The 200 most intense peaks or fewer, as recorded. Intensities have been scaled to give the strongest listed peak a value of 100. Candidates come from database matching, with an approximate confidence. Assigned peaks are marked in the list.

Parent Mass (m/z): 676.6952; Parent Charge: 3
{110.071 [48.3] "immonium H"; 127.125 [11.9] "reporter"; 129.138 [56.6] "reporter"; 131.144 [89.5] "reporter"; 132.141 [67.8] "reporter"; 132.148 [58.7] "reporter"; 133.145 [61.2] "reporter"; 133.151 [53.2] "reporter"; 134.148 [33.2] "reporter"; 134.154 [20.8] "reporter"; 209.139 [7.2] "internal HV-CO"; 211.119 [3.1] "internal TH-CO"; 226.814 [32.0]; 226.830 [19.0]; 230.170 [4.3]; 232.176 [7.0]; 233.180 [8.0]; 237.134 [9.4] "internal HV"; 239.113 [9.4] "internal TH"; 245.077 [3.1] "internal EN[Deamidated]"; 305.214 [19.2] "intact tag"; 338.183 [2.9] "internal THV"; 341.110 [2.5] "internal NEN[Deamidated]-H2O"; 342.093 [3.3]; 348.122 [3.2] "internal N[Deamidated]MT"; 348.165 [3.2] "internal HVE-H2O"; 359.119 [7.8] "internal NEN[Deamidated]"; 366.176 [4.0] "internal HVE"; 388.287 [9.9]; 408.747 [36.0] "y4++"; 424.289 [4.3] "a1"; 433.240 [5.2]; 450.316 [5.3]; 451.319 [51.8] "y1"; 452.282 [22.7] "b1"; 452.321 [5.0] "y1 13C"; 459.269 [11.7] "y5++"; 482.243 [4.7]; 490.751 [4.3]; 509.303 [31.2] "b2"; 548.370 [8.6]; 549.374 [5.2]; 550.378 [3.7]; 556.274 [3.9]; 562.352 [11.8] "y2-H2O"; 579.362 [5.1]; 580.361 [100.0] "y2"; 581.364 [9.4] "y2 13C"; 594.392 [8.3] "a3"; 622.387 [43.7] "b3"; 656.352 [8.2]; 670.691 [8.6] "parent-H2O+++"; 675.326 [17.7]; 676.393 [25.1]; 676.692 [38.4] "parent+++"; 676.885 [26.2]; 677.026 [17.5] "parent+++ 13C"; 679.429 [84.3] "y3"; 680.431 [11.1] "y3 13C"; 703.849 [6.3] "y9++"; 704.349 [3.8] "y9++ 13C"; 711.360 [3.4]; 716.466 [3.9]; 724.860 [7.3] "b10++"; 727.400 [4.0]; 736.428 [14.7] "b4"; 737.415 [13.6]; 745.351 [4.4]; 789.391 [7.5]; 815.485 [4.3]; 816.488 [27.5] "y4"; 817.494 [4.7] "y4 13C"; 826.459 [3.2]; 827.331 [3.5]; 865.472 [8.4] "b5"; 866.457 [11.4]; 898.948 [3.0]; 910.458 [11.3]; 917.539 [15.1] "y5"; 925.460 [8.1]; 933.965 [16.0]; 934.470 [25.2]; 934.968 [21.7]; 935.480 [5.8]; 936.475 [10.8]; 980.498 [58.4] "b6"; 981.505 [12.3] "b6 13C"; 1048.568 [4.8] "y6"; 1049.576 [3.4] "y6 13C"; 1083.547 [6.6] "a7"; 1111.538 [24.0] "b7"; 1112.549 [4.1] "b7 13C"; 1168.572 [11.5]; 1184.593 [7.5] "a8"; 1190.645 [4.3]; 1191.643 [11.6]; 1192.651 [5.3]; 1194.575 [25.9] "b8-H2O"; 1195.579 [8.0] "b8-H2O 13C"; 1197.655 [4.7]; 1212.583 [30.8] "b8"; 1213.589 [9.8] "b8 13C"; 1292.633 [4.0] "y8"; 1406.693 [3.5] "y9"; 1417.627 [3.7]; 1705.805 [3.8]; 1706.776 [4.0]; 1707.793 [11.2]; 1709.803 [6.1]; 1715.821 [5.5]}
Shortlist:
- [TMTpro]-FGINEN[Deamidated]MTHVEK[TMTpro]	0.95
Modifications: a TMTpro tag on the N-terminus, deamidation on N6 and a TMTpro tag on K12 | Precursor mass error: -0.3 ppm | Intensity explained: 76% | Bonds covered: 11 of 11 | Neutral mass: 2027.064 Da | Order not shown by the fragments: none

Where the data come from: The sample was digested using trypsin. MS used: Orbitrap Fusion Lumos.